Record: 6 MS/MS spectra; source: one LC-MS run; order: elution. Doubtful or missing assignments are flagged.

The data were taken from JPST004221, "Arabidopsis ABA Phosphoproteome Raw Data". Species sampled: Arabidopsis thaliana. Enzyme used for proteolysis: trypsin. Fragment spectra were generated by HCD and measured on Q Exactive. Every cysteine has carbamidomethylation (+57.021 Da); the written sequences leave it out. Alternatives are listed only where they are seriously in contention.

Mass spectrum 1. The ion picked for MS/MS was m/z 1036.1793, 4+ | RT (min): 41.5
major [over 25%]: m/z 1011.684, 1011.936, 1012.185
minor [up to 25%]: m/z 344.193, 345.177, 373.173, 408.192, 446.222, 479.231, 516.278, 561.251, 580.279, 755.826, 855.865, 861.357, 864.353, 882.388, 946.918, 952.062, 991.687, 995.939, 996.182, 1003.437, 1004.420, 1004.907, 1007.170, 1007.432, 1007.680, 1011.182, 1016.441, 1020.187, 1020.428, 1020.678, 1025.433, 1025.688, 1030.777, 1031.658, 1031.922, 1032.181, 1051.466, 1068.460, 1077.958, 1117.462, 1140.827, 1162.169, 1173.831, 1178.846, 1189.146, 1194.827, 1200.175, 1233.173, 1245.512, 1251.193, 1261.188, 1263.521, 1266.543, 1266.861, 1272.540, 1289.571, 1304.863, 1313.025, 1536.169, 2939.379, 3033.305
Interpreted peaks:
y4-CH4SO: 344.193
b3: 345.177
int(KDE): 373.173
y4: 408.192
b4: 446.222
y5: 479.231
y6-CH4SO: 516.278
b5: 561.251
y6: 580.279
b8: 861.357
y18^2: 1004.420
parent-H3PO4^4: 1011.684
parent-H3PO4^4 13C: 1011.936
parent-H3PO4^4 13C2: 1012.185
parent-CH4SO^4: 1020.187
parent-H2O^4: 1031.658
parent-NH3^4: 1031.922
parent-NH3^4 13C: 1032.181
y10: 1051.466
b33^3: 1245.512
y23-H3PO4^2: 1263.521
b12-NH3: 1272.540
b12: 1289.571
y35^3: 1304.863
Candidate: TKDTDGNEIGEETKDEQEDTVAEHS[Phospho]DHEENVTAM[Oxidation]GGK (70%); or TKDTDGNEIGEETKDEQEDT[Phospho]VAEHSDHEENVTAM[Oxidation]GGK (20%)
These differ only in where the modification sits.
Observed mass: 4140.688 Da

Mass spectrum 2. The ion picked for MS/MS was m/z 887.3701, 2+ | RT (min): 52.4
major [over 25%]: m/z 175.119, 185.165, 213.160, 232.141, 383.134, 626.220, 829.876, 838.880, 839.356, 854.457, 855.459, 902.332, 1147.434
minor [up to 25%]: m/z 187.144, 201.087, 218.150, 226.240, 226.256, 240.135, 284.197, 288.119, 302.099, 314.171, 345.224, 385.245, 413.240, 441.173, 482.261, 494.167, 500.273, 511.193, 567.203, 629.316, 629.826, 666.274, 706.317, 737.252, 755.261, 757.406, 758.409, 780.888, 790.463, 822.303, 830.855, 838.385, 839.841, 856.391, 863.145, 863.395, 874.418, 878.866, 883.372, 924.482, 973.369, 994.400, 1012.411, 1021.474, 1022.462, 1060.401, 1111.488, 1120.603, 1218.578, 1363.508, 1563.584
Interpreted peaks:
y1: 175.119
y2: 232.141
y3: 345.224
y7: 757.406
y8-CH4SO: 790.463
b9-H3PO4: 822.303
parent-H3PO4^2: 838.385
y8: 854.457
Candidate: TGGSS[Phospho]S[Phospho]PVSPPPAM[Oxidation]IGR (25%); or TGGSSS[Phospho]PVS[Phospho]PPPAM[Oxidation]IGR (15%); or TGGSS[Phospho]SPVS[Phospho]PPPAM[Oxidation]IGR (15%); or TGGS[Phospho]SS[Phospho]PVSPPPAM[Oxidation]IGR (10%); or another sequence or form (35%)
These differ only in where the modification sits.
Observed mass: 1772.726 Da

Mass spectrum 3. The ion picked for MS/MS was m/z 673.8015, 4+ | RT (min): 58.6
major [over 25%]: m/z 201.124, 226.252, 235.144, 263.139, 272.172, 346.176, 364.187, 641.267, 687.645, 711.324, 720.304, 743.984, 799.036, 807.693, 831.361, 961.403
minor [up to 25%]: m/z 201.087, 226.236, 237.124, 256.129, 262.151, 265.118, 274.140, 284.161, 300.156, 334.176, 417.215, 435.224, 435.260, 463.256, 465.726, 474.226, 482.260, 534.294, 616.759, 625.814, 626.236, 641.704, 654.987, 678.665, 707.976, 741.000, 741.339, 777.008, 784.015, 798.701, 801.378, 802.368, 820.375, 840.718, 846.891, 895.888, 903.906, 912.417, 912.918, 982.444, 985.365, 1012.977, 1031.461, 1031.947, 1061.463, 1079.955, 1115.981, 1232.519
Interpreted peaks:
b2: 201.124
y2: 272.172
int(YVA): 334.176
b3-H2O: 346.176
b3: 364.187
int(TYVA): 435.224
a4: 435.260
b4: 463.256
b5: 534.294
y11^2: 626.236
y19^3: 720.304
y20^3: 743.984
y21^3: 777.008
y22^3: 831.361
b18-NH3^2: 982.444
y9: 985.365
y19^2: 1079.955
Candidate: VTYVAPPRPPS[Phospho]PVHEGSEEGSS[Phospho]PR (65%); or VTYVAPPRPPS[Phospho]PVHEGSEEGS[Phospho]SPR (15%); or VTYVAPPRPPS[Phospho]PVHEGS[Phospho]EEGSSPR (5%); or another sequence or form (15%)
These differ only in where the modification sits.
Observed mass: 2691.177 Da

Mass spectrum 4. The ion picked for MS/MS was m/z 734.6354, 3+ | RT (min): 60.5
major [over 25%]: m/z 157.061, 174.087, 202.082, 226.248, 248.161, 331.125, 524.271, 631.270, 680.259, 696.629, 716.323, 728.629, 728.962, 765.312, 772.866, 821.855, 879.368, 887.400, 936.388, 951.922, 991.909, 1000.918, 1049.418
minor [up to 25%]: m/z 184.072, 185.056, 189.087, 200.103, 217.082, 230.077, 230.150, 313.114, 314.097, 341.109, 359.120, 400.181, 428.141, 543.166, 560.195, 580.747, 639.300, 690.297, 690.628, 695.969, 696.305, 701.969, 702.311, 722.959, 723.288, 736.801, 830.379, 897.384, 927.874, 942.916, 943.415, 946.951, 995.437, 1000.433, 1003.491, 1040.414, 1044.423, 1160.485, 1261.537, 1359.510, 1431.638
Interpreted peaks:
a2: 174.087
b2-H2O: 184.072
b2-NH3: 185.056
int(SE-CO): 189.087
b2: 202.082
int(SE): 217.082
int(ND): 230.077
y2-H2O: 230.150
y2: 248.161
b3-H2O: 313.114
b3-NH3: 314.097
b3: 331.125
int(END-H2O): 341.109
int(END): 359.120
int(NDLG): 400.181
b4-NH3: 428.141
y4: 524.271
b5-NH3: 543.166
b5: 560.195
y10-H3PO4^2: 580.747
y11-H3PO4^2: 631.270
y5: 639.300
y11^2: 680.259
parent-H3PO4^3: 701.969
y13-H3PO4^2: 716.323
parent-H2O^3: 728.629
parent-NH3^3: 728.962
y12^2: 736.801
y13^2: 765.312
y14-H3PO4^2: 772.866
y14^2: 821.855
y15-H3PO4^2: 830.379
y15^2: 879.368
y16-H3PO4^2: 887.400
y7: 897.384
y16-NH3^2: 927.874
y16^2: 936.388
y17-H3PO4^2: 951.922
y17-H2O^2: 991.909
y18-H3PO4^2: 995.437
y17^2: 1000.918
y18^2: 1044.423
y10-H3PO4: 1160.485
y11-H3PO4: 1261.537
y11: 1359.510
y13-H3PO4: 1431.638
Candidate: NSENDLGITGS[Phospho]HEEDFETK (98%)
Theoretical neutral mass: 2200.8798 Da | Mass error: +2.1 ppm | Observed mass: 2200.884 Da

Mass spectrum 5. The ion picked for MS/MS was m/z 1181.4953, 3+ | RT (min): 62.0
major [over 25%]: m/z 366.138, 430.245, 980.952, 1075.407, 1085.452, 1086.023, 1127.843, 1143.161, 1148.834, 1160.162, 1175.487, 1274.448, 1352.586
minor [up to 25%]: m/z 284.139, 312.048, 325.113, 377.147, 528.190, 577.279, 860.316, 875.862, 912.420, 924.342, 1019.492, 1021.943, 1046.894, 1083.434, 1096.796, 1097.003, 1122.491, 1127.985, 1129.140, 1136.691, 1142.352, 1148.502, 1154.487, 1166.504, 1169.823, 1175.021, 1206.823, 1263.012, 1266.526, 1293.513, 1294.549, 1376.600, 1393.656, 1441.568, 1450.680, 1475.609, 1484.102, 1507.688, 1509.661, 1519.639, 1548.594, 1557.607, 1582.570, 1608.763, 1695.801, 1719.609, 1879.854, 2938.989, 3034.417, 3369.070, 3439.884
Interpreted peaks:
int(PW): 284.139
b4: 377.147
y3: 430.245
y4: 577.279
b17^2: 860.316
y16^2: 912.420
b18^2: 924.342
y17^2: 980.952
y8: 1019.492
b21^2: 1046.894
b22^2: 1075.407
y19^2: 1086.023
parent-H3PO4^3: 1148.834
parent-CH4SO^3: 1160.162
parent-H2O^3: 1175.487
b14-H3PO4: 1274.448
y11: 1393.656
y12: 1450.680
y27^2: 1475.609
y13: 1507.688
b30-NH3^2: 1548.594
b16: 1582.570
y14: 1608.763
y15: 1695.801
b17: 1719.609
Candidate: GTMSESSCGGGHGS[Phospho]PIHQSTGGPYNNTINM[Oxidation]PWK (60%); or GTMSESS[Phospho]CGGGHGSPIHQSTGGPYNNTINM[Oxidation]PWK (15%); or GTMSES[Phospho]SCGGGHGSPIHQSTGGPYNNTINM[Oxidation]PWK (10%); or another sequence or form (15%)
These differ only in where the modification sits.
Observed mass: 3541.464 Da

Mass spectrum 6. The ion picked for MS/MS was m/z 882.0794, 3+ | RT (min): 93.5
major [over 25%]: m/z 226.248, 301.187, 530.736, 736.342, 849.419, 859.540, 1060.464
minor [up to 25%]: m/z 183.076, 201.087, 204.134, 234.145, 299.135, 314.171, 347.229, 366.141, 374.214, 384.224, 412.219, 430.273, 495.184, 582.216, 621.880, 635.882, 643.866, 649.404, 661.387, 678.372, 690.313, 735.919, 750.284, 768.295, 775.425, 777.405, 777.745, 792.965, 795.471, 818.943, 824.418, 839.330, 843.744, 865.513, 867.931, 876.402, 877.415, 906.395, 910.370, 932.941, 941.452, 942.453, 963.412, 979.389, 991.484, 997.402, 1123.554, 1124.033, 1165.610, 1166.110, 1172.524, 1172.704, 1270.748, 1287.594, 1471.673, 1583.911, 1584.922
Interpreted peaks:
a2: 201.087
y2: 204.134
y3: 301.187
b3: 366.141
b4: 495.184
b5: 582.216
y13^2: 643.866
y14-H3PO4^2: 678.372
b6-H2O: 750.284
b6: 768.295
y16-H3PO4^2: 775.425
y8: 795.471
y17-H3PO4^2: 818.943
y16^2: 824.418
b7: 839.330
parent-H3PO4^3: 849.419
y17^2: 867.931
parent-NH3^3: 876.402
b8: 910.370
b9-H2O: 979.389
b9: 997.402
b22^2: 1172.524
Candidate: [Acetyl]-GEHESWAASPPS[Phospho]PSGLHPNGLLPGK (90%); or [Acetyl]-GEHESWAASPPSPS[Phospho]GLHPNGLLPGK (5%)
These differ only in where the modification sits.
Theoretical neutral mass: 2643.2119 Da | Mass error: +1.7 ppm | Observed mass: 2643.216 Da